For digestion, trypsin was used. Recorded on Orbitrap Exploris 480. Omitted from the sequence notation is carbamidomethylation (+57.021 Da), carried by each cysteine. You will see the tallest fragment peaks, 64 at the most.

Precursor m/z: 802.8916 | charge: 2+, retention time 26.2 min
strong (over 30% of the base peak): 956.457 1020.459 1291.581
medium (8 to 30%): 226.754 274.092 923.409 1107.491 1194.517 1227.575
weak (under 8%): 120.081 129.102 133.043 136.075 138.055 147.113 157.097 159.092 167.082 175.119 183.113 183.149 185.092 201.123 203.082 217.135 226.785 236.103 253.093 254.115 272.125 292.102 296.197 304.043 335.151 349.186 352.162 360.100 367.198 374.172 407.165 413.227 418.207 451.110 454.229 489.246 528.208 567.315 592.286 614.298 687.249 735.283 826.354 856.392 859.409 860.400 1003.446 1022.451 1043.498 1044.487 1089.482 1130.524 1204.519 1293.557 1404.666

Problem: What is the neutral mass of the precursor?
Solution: In daltons, 1603.769, from (m/z − 1.00728) × 2.

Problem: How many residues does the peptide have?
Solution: Length: 15 residues.

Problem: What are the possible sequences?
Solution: LSLPSSPPSM(+15.99)GSLCR (99%)

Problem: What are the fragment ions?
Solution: 1020.459 is y9 | 1291.581 is y12 | 956.457 is y9-CH4SO | 923.409 is y8 | 1227.575 is y12-CH4SO | 1107.491 is y10 | 1194.517 is y11 | 1089.482 is y10-H2O | 254.115 is internal PSS-H2O | 296.197 is b3-H2O | 1404.666 is y13 | 185.092 is internal PS | 201.123 is b2 | 175.119 is y1 | 859.409 is y8-CH4SO | 272.125 is internal PSS | 157.097 is internal PS-CO | 133.043 is immonium C(cam) | 592.286 is y5 | 1130.524 is y11-CH4SO | 1043.498 is y10-CH4SO | 826.354 is y7 | 167.082 is internal PS-H2O | 567.315 is b6-H2O | 335.151 is y2 | 183.113 is b2-H2O

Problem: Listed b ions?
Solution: b2.